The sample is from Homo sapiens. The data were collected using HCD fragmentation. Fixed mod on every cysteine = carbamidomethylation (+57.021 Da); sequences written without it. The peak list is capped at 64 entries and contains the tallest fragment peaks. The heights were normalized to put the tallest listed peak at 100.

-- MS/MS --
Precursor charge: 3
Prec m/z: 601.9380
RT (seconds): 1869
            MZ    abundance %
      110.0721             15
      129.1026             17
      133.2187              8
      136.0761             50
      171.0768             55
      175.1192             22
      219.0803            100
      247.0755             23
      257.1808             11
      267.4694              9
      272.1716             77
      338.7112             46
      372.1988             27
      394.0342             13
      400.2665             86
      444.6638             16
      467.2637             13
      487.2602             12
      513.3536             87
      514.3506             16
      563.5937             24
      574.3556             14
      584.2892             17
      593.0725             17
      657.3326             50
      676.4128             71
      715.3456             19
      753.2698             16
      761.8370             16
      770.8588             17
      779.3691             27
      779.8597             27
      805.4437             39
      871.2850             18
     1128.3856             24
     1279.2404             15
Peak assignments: 219.0803 a2 | 513.3536 y4 | 400.2665 y3 | 272.1716 y2 | 676.4128 y5 | 136.0761 Y immonium | 657.3326 y10²⁺ | 338.7112 y5²⁺ | 805.4437 y6 | 779.3691 y12²⁺ | 563.5937 y13³⁺ | 1128.3856 b9 | 247.0755 b2 | 175.1192 y1 | 871.2850 b7 | 770.8588 y12-NH3²⁺ | 110.0721 H immonium | 467.2637 y7²⁺ | 257.1808 y4²⁺
Possible identities:
#1 DMEDHQDQEYIKPR: secure
Modified residues: none
Backbone bonds with an ion: 10 of 13
Protein: UBX domain-containing protein 2B (UBXN2B, Q14CS0)
Protein positions: 196-209
Protein's organism: Homo sapiens
Precursor neutral mass: 1802.792 Da